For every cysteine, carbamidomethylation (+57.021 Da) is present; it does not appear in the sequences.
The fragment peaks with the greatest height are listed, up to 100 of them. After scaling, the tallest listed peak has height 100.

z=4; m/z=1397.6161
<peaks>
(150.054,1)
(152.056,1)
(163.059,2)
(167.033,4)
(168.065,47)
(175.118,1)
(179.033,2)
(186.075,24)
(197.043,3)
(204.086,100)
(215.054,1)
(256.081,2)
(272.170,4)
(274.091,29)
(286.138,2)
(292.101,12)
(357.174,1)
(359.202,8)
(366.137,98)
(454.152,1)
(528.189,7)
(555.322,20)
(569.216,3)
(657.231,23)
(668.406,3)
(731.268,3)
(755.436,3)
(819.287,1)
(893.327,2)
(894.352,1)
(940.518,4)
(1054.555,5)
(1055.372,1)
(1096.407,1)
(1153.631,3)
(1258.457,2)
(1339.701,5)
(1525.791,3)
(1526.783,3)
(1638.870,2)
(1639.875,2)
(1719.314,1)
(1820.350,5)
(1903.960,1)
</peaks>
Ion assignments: -
Shortlist: no confident match

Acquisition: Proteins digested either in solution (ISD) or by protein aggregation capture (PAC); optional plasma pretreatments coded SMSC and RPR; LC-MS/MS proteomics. Digestion protease: trypsin. Peptides were fragmented with HCD.